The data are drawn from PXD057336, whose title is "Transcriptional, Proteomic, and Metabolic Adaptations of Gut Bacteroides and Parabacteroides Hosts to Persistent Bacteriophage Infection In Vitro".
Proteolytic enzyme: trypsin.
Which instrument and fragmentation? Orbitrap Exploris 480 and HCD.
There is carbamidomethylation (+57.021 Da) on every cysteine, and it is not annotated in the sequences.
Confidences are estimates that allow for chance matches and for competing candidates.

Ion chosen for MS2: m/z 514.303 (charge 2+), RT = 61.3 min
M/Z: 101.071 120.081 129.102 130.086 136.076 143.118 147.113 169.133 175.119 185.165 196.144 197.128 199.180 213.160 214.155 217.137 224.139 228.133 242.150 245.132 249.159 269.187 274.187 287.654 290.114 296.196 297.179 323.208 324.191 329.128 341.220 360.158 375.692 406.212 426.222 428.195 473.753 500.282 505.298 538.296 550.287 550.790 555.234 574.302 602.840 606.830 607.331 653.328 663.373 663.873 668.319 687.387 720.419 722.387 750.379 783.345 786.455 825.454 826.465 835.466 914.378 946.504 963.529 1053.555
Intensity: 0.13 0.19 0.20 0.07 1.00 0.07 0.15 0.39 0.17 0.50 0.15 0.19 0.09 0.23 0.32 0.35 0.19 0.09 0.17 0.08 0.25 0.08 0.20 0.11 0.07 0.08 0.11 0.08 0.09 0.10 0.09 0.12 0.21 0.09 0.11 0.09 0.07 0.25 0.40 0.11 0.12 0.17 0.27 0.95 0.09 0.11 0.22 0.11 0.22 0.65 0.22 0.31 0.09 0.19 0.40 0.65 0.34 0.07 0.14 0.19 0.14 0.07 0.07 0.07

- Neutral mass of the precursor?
  It comes to 1026.591 Da, via (m/z − 1.00728) × 2.

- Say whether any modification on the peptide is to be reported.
  None.

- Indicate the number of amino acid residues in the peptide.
  9 residues in total.

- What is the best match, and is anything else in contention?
  QLVLPACVK
Match confidence: firm

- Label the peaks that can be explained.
  147.113	y1
406.212	y3
574.302	y5
287.654	y5²⁺
687.387	y6
786.455	y7
242.150	b2
341.220	b3
129.102	y1-H2O
130.086	y1-NH3
224.139	b2-H2O
323.208	b3-H2O
324.191	b3-NH3
101.071	a1
214.155	a2
505.298	precursor-H2O²⁺
329.128	internal PAC
428.195	internal PACV
Probable co-eluting peptide: LMDIGCYR, 2+, precursor 514.24. Ions: y1 175.119, b2 245.132, b3 360.158, y4 555.234, y5 668.319, y6 783.345